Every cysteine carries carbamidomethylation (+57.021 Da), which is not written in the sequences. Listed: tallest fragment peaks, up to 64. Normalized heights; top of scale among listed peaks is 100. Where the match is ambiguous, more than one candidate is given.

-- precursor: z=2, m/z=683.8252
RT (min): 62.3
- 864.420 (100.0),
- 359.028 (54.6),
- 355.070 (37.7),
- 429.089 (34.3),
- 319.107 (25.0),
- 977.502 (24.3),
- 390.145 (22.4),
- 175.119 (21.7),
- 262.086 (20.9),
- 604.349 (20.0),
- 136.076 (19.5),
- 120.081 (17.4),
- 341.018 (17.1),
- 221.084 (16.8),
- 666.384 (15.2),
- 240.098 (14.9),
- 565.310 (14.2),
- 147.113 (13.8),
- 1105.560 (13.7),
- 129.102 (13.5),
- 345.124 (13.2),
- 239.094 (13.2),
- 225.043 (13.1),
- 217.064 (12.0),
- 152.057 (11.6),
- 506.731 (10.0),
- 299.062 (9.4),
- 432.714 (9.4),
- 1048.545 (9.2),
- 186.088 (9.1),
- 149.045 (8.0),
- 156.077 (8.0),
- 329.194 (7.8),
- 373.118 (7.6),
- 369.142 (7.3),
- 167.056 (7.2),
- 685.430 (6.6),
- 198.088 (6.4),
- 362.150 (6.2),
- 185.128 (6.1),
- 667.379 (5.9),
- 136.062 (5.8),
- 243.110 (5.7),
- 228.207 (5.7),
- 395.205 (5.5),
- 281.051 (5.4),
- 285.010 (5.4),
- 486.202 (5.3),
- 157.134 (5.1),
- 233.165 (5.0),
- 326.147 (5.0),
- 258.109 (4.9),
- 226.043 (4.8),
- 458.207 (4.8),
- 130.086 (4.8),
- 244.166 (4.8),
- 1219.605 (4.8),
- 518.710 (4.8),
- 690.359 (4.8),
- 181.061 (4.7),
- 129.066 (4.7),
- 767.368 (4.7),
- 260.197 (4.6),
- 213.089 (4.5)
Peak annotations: y1 +R = 175.12 | y3 +GY = 395.21 | y5 +AV = 565.31 | y7 +SD = 767.37 | y8 +P = 864.42 | y8(2+) = 432.71 | y9 +L = 977.50 | y10 +A = 1048.55 | y11 +G = 1105.56 | y12 +N = 1219.61 | b2 +M(ox)N = 262.09 | b3 +G = 319.11 | b4 +A = 390.15 | b2-CH4SO = 198.09 | b4-CH4SO = 326.15 | b4-NH3 = 373.12 | b5-NH3 = 486.20 | a4 = 362.15 | int(NGA) = 243.11 | Imm-Y = 136.08
Top candidate: M(ox)NGALPSDAVGYR
Estimated confidence: 99%
Alternatives: none
Calculated mass: 1365.6347 Da; Intensity explained: 40%; From protein: Sodium-coupled neutral amino acid transporter 5 (SLC38A5, Q8WUX1); Precursor neutral mass: 1365.636 Da; Stretches of unproven order: S7-D8, A9-V10, G11-Y12

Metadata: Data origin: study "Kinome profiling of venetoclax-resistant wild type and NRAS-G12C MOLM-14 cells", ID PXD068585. Organism(s): Homo sapiens. Conditions of this sample: strain: MOLM-14; material: cells; genotype: NRAS G12C; extract: multiplexed kinase inhibitor bead enrichment. Digestion protease: trypsin. Acquisition: HCD on Q Exactive HF.